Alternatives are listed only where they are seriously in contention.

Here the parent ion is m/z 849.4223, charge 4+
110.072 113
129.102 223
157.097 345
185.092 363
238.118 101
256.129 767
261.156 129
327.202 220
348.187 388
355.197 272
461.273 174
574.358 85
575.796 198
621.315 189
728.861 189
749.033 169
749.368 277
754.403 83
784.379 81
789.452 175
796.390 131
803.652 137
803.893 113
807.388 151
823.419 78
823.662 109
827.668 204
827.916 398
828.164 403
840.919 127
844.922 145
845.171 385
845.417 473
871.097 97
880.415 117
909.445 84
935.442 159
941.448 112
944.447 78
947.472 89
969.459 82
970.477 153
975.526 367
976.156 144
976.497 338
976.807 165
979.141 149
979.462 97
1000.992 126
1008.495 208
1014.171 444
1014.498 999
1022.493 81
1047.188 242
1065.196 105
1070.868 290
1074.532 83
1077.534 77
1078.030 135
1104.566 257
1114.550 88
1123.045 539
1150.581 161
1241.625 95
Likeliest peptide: SPAVNSLDHTKPFLQTSDSQHEWSQLLSNK
How sure: very strong, 99%
Also possible: none
Modifications: none
Backbone bonds with an ion: 22 of 29
Protein: Kinesin-like protein KIF6 (KIF6, Q6ZMV9)
Residues: 697-726
Taxon: Homo sapiens
Neutral mass: 3393.660 Da
Order not fixed by the main ion series: S6-L7, H9-T10, T16-D18, S19-Q20, S24-Q25, N29-K30
Matched peaks: {"y2": 261.16, "y3": 348.19, "y4": 461.27, "y5": 574.36, "y7": 789.45, "y8": 975.53, "y9": 1104.57, "y10": 1241.63, "y10++": 621.32, "y12++": 728.86, "y15++": 880.42, "y16++": 944.45, "y17++": 1000.99, "y18++": 1074.53, "y19++": 1123.05, "y19+++": 749.03, "y22+++": 871.10, "y23+++": 909.45, "y25+++": 976.16, "y26+++": 1014.17, "y27+++": 1047.19, "y28+++": 1070.87, "y29++++": 827.67, "b2": 185.09, "b3": 256.13, "b4": 355.20, "b8": 784.38, "b10": 1022.49, "b11": 1150.58, "b11++": 575.80, "b14++": 754.40, "b20++": 1077.53, "b22+++": 807.39, "y1-H2O": 129.10, "y16-H2O++": 935.44, "y19-NH3++": 1114.55, "b3-H2O": 238.12, "a2": 157.10, "a4": 327.20, "p-H2O++++": 844.92, "p-NH3++++": 845.17, "imm. H": 110.07, "y19+++ isotope": 749.37, "y29++++ isotope": 827.92, "y29++++ 2nd isotope": 828.16, "p-NH3++++ isotope": 845.42, "y25+++ isotope": 976.50, "y26+++ isotope": 1014.50, "b20++ isotope": 1078.03}

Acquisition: The sample was taken from Homo sapiens. Peptides were fragmented with HCD.